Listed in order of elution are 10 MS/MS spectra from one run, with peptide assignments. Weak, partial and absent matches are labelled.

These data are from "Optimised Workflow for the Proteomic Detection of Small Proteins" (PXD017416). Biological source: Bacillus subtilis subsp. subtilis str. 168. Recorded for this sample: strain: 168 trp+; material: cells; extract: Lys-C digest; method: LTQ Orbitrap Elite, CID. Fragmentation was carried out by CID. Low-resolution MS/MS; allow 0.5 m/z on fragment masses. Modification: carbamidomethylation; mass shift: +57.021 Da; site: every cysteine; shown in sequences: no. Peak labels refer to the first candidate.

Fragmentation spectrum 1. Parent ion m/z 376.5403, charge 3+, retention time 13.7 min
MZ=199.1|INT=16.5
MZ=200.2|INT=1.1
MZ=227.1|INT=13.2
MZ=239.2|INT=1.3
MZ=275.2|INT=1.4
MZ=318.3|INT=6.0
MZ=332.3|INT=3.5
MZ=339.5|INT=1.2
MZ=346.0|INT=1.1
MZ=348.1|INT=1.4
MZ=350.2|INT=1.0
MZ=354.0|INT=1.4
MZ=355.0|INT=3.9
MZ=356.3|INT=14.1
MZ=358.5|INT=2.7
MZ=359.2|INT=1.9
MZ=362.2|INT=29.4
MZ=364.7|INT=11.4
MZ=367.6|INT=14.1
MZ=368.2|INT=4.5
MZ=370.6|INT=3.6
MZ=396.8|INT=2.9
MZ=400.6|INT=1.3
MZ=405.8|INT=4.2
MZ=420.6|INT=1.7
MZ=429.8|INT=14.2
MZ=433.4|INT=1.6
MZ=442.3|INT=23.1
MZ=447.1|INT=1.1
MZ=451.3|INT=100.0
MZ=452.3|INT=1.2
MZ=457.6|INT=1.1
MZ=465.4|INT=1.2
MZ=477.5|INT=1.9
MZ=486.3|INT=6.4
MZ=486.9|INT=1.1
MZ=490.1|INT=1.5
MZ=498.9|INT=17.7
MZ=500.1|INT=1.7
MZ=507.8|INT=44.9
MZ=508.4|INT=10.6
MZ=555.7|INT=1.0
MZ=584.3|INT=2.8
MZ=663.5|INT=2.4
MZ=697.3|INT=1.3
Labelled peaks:
318.3  y2 +K(carb)K
663.5  y5 +TED
332.3  y5++
451.3  y7++ +TH
507.8  y8++ +L
227.1  b2 +IL
405.8  b7++
442.3  y7-H2O++
498.9  y8-H2O++
396.8  b7-H2O++
199.1  a2
370.6  prec-H2O+++
Interpretation: ILTHTEDK(carb)K
Probability correct: 70%
Other possibilities: ILTHTEDKK(carb) 15%

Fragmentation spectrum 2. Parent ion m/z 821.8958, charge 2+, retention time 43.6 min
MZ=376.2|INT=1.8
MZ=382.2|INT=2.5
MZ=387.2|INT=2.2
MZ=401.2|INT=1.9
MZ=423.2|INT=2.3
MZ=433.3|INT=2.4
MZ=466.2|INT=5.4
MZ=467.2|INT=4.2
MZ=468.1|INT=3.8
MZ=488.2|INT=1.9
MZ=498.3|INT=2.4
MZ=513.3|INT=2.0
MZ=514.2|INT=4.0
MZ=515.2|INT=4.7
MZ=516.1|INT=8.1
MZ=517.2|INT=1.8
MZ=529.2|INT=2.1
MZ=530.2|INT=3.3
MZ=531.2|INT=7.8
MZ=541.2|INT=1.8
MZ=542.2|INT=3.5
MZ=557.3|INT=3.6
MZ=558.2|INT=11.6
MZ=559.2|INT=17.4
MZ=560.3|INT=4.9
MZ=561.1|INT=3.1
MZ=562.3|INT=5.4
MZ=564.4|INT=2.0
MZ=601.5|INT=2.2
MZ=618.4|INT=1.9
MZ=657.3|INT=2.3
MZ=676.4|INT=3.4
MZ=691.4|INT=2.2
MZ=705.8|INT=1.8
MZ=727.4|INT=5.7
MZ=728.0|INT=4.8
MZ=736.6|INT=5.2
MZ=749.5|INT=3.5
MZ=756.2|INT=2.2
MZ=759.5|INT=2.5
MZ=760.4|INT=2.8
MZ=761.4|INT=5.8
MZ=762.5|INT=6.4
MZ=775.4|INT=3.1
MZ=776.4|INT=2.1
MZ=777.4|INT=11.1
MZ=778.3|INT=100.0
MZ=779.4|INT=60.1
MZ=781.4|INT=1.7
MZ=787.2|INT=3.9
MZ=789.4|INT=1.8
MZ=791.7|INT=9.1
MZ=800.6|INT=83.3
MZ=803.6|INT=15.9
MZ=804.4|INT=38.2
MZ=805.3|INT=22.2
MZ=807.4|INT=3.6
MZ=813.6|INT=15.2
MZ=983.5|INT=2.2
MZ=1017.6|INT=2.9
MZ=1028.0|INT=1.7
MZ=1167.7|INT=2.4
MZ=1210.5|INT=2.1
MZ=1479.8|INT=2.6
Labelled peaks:
376.2  y4
433.3  y5 +G
514.2  y10++
1210.5  b10
761.4  b6-H2O
762.5  b6-NH3
1479.8  b14-NH3
Interpretation: (carb)-TGEREYVFGKGGGDK
Probability correct: 80%

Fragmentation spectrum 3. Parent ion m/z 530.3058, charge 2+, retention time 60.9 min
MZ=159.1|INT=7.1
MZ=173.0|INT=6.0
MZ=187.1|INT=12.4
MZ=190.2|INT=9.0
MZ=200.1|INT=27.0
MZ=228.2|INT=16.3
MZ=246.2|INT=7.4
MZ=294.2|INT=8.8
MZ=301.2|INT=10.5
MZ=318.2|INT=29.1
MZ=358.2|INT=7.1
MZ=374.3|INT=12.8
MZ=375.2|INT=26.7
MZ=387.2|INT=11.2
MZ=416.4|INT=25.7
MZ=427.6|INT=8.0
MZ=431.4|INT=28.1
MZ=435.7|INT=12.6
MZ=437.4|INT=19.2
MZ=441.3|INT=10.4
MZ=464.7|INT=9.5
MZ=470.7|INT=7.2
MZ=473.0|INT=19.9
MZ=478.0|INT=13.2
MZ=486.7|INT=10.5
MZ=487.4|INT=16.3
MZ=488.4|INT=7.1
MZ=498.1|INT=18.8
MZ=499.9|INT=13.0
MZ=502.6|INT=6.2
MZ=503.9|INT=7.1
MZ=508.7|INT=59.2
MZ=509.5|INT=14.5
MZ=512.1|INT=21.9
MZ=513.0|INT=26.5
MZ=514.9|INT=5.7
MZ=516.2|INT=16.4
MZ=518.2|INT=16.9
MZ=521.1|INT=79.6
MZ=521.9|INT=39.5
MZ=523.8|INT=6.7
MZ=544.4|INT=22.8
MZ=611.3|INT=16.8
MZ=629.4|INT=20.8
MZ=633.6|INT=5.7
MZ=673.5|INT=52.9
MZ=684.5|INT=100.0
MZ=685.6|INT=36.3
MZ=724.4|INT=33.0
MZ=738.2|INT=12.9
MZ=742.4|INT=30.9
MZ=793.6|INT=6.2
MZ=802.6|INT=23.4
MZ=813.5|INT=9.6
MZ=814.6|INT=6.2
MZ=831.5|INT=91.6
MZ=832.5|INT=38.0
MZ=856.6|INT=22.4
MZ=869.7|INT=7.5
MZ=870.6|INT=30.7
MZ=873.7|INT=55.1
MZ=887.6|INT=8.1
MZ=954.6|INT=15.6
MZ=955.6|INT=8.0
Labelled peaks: no assignments
Interpretation: no reliable match

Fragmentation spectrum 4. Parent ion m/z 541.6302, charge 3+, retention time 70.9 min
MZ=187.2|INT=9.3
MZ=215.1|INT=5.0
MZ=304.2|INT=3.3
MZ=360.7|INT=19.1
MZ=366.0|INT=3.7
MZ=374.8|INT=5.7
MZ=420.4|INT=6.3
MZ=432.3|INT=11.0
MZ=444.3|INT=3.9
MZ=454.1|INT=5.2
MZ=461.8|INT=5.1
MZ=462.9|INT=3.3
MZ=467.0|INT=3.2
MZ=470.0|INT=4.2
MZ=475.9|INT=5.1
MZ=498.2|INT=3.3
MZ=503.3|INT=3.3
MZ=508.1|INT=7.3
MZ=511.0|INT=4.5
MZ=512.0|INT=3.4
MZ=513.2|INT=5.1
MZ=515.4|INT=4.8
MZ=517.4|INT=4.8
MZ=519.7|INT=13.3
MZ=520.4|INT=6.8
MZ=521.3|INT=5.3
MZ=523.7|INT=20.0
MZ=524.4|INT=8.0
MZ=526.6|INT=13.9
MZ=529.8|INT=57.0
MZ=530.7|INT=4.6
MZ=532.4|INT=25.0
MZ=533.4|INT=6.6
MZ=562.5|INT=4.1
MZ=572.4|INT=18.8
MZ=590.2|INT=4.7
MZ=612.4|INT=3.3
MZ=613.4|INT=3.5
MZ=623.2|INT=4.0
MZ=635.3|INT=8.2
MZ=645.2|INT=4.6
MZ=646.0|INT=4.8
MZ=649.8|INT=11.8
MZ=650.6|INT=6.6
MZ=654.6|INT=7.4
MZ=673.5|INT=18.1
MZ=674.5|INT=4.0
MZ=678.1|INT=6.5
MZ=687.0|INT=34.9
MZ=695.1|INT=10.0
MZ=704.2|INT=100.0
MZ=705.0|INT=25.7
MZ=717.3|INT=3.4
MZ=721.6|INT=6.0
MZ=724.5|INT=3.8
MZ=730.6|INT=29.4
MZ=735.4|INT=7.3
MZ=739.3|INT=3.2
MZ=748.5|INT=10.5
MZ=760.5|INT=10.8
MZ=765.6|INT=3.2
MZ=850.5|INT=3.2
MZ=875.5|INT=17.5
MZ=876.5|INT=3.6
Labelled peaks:
444.3  y4
515.4  y5 +A
572.4  y6 +G
673.5  y7 +T
760.5  y8 +S
875.5  y9 +N(deam)
687.0  y13++
635.3  b5
748.5  b6 +L
432.3  b7++ +N(deam)
475.9  b8++ +S
526.6  b9++ +T
674.5  y7 isotope
876.5  y9 isotope
Interpretation: YSERVLN(deam)STGALALK
Probability correct: 99%

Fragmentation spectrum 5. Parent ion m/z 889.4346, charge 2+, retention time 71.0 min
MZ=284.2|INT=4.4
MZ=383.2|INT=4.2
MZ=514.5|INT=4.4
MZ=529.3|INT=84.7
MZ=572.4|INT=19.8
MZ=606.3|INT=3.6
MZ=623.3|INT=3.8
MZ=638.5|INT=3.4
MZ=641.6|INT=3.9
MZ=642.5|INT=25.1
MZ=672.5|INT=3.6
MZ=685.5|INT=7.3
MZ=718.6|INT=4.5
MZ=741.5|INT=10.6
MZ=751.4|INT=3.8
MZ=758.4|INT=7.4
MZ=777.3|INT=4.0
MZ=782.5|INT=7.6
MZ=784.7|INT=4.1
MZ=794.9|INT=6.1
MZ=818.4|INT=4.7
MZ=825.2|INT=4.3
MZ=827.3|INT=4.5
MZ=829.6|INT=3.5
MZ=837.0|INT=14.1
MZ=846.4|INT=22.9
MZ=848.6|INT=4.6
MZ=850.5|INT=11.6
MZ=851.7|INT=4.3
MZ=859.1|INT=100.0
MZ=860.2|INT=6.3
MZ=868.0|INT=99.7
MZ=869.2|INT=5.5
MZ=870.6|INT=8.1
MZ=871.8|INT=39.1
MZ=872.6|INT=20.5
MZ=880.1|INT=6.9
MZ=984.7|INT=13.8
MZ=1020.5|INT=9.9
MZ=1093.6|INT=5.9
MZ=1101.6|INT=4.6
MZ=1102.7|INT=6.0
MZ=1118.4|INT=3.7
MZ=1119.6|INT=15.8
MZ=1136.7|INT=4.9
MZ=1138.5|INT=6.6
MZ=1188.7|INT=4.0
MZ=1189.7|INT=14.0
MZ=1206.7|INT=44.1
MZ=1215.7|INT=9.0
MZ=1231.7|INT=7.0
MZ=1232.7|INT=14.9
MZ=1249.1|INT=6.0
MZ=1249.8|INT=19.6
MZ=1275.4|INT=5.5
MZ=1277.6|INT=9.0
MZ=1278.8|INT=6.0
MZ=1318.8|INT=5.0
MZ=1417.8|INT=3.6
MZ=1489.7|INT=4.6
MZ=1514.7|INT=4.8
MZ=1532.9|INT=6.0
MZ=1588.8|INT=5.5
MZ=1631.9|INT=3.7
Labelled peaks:
529.3  y5
642.5  y6 +L
741.5  y7 +V
870.6  y8 +E
984.7  y9 +N
1318.8  y11 +YK(carb)
623.3  b5
1136.7  b9
1249.8  b10 +L
1417.8  b12 +PA
1532.9  b13 +D
606.3  b5-NH3
777.3  b6-NH3
1020.5  b8-NH3
1119.6  b9-NH3
1231.7  b10-H2O
1232.7  b10-NH3
1514.7  b13-H2O
Interpretation: QSDEYK(carb)NEVLPADVK
Probability correct: 90%

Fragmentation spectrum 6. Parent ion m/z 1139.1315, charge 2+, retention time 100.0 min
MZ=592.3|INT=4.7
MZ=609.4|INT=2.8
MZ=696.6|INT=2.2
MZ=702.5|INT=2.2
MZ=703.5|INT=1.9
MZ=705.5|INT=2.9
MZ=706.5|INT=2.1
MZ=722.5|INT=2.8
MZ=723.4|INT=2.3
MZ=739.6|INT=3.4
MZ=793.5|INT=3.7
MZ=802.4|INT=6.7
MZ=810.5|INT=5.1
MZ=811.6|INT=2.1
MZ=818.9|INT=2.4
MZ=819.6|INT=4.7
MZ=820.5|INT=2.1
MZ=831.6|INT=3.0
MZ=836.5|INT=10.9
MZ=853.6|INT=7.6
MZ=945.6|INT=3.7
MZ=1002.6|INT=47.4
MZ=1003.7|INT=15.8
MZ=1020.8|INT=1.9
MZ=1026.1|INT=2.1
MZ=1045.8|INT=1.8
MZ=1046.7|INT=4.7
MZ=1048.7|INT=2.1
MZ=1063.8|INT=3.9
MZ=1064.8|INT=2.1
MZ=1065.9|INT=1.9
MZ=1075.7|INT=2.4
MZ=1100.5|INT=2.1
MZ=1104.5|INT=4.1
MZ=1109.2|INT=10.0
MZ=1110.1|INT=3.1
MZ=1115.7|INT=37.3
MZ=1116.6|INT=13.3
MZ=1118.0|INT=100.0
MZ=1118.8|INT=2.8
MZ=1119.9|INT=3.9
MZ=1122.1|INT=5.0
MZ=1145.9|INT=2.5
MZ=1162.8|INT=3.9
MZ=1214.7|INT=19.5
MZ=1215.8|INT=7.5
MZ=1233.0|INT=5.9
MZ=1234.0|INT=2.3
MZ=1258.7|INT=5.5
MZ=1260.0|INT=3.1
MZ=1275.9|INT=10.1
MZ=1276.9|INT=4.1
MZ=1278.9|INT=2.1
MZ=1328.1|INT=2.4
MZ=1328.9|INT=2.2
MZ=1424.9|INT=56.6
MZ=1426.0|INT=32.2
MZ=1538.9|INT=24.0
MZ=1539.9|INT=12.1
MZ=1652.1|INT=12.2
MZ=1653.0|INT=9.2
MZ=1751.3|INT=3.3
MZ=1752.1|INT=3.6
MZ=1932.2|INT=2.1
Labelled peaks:
702.5  y6
831.6  y7 +E
945.6  y8 +N
1002.6  y9 +G
1115.7  y10 +I
1214.7  y11 +V
1424.9  y13 +PI
1538.9  y14 +N
1652.1  y15 +L
739.6  b7
853.6  b8 +N
1063.8  b10 +PI
1162.8  b11 +V
1275.9  b12 +I
1932.2  b18
609.4  b6-NH3
722.5  b7-NH3
836.5  b8-NH3
1045.8  b10-H2O
1046.7  b10-NH3
1145.9  b11-NH3
1003.7  y9 isotope
1064.8  b10 isotope
1116.6  y10 isotope
1215.8  y11 isotope
1276.9  b12 isotope
1426.0  y13 isotope
1539.9  y14 isotope
1653.0  y15 isotope
Interpretation: LAGNK(carb)VLNPIVIGNENEIQAK
Probability correct: 35%
Other possibilities: (carb)-LAGNKVLNPIVIGNENEIQAK 35%

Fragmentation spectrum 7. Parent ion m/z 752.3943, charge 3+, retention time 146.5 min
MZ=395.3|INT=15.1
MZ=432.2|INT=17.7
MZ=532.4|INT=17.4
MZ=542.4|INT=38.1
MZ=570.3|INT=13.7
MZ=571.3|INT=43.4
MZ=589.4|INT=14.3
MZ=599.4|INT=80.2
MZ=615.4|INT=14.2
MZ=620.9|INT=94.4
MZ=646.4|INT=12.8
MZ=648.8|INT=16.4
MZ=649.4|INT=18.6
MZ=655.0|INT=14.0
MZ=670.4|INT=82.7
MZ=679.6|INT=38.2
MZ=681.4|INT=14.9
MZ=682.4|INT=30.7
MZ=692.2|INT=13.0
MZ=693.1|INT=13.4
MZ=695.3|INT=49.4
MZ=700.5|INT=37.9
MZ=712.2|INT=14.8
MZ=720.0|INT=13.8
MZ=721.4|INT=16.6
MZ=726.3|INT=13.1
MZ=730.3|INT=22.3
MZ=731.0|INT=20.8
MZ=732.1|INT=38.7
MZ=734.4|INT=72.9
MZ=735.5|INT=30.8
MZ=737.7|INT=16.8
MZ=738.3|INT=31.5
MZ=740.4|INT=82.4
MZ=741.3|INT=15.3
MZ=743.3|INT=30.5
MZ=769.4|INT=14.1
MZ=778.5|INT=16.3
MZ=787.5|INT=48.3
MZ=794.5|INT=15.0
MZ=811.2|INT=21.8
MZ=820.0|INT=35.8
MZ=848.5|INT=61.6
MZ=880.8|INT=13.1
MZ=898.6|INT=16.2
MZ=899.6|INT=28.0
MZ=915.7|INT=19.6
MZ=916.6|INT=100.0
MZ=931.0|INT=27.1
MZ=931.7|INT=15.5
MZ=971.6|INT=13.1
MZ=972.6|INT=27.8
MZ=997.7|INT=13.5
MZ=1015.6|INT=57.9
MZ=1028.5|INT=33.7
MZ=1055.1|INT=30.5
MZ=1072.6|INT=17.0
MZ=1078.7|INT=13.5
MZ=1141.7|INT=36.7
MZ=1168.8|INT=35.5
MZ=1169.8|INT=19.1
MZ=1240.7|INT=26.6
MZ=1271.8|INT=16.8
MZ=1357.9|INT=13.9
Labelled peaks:
395.3  y3 +FTK
542.4  y4 +F
599.4  y5 +G
700.5  y6 +T
787.5  y7 +S
916.6  y8 +E
1015.6  y9 +V
615.4  b5
743.3  b6 +Q
899.6  b8 +GV
1028.5  b9 +E
1141.7  b10 +I
571.3  b10++
1240.7  b11 +V
620.9  b11++
670.4  b12++ +V
778.5  b14++ +ES
931.0  b17++ +TGF
1055.1  b19++ +FT
898.6  y8-H2O
820.0  b15-H2O++
848.5  b16-H2O++
769.4  y7-H2O or b14-H2O++
997.7  y18-H2O++ or y9-H2O
Interpretation: (carb)-LSWGKQGVEIVVESTGFFTK
Probability correct: 50%
Other possibilities: LSWGK(carb)QGVEIVVESTGFFTK 35%

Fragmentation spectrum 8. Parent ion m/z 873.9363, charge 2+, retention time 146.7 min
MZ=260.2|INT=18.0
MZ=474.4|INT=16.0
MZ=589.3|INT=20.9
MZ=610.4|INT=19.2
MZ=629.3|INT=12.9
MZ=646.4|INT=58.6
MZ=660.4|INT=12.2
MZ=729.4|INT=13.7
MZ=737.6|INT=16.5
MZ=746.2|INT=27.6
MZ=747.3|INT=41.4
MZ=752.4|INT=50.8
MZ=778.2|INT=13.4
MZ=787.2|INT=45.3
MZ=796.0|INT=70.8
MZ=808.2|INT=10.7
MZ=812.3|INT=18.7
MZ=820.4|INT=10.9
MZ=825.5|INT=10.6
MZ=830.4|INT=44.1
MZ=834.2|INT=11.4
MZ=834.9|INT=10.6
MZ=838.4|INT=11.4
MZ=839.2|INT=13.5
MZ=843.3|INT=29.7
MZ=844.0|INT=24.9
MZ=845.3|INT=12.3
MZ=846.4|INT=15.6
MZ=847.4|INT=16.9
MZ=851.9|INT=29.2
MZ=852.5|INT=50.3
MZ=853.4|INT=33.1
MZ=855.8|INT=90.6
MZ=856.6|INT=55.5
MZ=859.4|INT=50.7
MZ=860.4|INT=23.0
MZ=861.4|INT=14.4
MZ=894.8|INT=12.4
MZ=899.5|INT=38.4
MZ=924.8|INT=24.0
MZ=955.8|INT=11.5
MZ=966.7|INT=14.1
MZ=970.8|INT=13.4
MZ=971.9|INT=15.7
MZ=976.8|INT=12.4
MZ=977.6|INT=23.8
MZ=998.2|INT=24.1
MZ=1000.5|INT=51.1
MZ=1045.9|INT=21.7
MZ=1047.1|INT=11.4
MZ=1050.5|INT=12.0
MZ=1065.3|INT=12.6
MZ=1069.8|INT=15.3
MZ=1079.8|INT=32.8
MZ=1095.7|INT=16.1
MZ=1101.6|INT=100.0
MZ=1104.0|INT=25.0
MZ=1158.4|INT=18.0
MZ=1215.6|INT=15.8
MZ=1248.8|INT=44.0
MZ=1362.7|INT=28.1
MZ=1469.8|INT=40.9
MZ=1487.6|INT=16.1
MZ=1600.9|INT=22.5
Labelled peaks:
260.2  y2 +LK
474.4  y4 +TI
589.3  y5 +D
752.4  y6 +Y
899.5  y7 +M(ox)
1000.5  y8 +T
1101.6  y9 +T
1248.8  y10 +F
1362.7  y11 +N
796.0  y13++ +VE
646.4  b5
747.3  b6 +T
1487.6  b12
1600.9  b13 +L
629.3  b5-NH3
729.4  b6-H2O
830.4  b7-H2O
977.6  b8-H2O
820.4  a7
Interpretation: (carb)-LVENFTTM(ox)YDTILK
Probability correct: 80%

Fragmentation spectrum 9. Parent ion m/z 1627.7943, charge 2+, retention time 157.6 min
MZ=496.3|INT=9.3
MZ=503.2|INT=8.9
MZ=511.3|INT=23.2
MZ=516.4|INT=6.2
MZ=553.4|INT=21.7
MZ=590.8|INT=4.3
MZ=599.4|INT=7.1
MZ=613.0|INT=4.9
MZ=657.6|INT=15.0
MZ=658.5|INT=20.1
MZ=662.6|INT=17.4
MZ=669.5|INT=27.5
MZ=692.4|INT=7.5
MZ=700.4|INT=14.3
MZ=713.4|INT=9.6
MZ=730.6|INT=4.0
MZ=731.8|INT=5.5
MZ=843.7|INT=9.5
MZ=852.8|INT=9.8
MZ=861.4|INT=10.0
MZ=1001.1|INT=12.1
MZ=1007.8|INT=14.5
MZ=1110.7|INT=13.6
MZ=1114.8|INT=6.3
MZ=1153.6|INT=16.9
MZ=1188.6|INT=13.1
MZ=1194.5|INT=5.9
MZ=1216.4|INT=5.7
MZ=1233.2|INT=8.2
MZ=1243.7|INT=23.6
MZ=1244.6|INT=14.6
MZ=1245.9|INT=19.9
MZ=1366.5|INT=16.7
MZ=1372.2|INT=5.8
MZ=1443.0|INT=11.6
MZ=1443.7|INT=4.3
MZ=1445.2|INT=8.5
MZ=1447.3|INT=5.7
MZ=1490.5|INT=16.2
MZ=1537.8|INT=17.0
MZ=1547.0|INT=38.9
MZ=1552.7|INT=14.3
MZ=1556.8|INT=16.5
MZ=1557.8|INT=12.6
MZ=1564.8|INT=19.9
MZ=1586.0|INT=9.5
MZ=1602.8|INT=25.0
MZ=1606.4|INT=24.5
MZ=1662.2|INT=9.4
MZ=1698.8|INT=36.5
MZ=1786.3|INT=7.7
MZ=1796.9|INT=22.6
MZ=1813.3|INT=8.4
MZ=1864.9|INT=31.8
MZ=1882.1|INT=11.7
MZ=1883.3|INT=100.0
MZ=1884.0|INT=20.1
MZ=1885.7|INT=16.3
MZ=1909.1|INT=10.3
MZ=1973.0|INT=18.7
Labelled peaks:
496.3  y4
553.4  y5 +G
700.4  y6 +F
1114.8  y10
1443.7  y13 +AEE
1556.8  y14 +L
861.4  b7
1698.8  b17
1552.7  b15-H2O
1243.7  b12 or y11
1864.9  b19-H2O or y18-H2O
1883.3  y18 or b19
1557.8  y14 isotope
Interpretation: LFWTLLSPNGGGEPTGALAEEIN(deam)SVFGSFDK
Probability correct: 85%

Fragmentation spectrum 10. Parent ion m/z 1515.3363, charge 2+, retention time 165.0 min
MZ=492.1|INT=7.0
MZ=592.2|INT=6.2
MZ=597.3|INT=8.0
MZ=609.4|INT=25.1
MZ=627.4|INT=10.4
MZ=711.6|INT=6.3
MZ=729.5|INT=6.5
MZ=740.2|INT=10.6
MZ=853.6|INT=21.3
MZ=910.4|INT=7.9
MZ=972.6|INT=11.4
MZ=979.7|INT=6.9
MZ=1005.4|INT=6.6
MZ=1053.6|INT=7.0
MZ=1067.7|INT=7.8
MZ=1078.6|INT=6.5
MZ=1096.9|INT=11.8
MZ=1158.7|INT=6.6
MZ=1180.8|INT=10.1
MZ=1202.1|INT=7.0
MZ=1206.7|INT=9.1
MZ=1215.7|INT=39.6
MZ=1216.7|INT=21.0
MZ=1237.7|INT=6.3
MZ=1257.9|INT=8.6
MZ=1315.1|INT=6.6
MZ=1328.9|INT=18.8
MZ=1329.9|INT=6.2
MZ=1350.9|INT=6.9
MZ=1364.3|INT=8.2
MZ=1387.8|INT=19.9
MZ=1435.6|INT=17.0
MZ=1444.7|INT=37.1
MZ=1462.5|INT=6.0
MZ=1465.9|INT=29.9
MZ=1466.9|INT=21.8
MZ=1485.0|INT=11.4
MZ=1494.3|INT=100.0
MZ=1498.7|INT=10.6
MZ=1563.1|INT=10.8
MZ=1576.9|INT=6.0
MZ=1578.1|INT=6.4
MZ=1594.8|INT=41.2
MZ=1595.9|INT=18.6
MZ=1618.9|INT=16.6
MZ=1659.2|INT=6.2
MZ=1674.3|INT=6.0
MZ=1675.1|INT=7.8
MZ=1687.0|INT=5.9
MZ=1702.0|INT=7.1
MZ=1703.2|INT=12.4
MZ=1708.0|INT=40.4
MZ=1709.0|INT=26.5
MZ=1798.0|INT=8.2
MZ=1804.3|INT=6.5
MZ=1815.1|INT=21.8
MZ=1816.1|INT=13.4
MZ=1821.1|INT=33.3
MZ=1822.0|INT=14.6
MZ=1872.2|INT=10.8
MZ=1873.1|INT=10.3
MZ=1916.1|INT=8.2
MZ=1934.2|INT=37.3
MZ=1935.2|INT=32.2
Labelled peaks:
729.5  y7
972.6  y9 +NE
1158.7  y10 +W
1215.7  y11 +G
1328.9  y12 +L
1465.9  y13 +H
1594.8  y14 +E
1708.0  y15 +L
1821.1  y16 +L
1934.2  y17 +L
1202.1  y22++
1444.7  y27++
627.4  b6
853.6  b8 +IL
1096.9  b11 +SGV
1702.0  b16
1815.1  b17 +L
1872.2  b18 +G
711.6  y7-H2O
1576.9  y14-H2O
1916.1  y17-H2O
1435.6  y27-H2O++
609.4  b6-H2O
979.7  b10-H2O
1078.6  b11-H2O
1798.0  b17-NH3
1216.7  y11 isotope
1329.9  y12 isotope
1466.9  y13 isotope
1578.1  y14-H2O isotope
1595.9  y14 isotope
1709.0  y15 isotope
1816.1  b17 isotope
1822.0  y16 isotope
1873.1  b18 isotope
1935.2  y17 isotope
Interpretation: (carb)-VNPSSVILSGVLLLEHLGWNEAADLVIK
Probability correct: 75%